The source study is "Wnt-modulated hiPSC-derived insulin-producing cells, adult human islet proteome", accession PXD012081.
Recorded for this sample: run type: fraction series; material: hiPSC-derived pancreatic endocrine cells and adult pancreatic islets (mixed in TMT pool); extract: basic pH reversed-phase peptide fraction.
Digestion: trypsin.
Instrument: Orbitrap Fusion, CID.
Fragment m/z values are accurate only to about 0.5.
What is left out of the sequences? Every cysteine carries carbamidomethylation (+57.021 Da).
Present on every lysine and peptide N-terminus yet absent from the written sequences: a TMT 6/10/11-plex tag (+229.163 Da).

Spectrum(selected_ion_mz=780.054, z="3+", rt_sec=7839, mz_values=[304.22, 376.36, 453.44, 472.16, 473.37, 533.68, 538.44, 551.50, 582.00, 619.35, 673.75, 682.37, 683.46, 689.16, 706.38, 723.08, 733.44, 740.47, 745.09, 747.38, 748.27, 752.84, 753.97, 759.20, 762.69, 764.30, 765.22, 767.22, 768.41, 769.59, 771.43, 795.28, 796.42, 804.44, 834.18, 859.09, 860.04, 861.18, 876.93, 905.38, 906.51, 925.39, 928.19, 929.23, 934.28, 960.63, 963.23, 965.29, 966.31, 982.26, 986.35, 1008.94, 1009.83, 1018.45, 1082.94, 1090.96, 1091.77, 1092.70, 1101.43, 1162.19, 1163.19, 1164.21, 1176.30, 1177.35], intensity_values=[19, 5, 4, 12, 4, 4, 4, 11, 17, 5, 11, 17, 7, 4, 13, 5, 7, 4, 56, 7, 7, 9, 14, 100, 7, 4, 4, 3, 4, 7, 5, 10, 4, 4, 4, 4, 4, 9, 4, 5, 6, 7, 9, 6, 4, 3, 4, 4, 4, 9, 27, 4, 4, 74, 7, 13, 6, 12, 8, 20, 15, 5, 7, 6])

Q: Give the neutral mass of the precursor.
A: 2337.140 Da = 3 × (m/z − 1.00728).

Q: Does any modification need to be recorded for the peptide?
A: Yes, record oxidation on M7.

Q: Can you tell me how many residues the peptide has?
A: 18 residues.

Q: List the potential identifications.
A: NGAPIIM[+15.9949]SFPHFYQADER
Estimated confidence: 0.99

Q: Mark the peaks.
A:
  304.22 y2
  472.16 b3
  582.00 y9^2+
  682.37 b5
  683.46 b5 iso1
  795.28 b6
  796.42 b6 iso1
  861.18 b13^2+
  928.19 y7
  929.23 y7 iso1
  1018.45 b16^2+
  1162.19 y9
  1163.19 y9 iso1

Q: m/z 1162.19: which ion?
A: The peak at m/z 1162.19 belongs to y9, i.e. the last 9 residues (PHFYQADER), charge 1+.

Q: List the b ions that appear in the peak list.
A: b3, b5, b6, b13 and b16.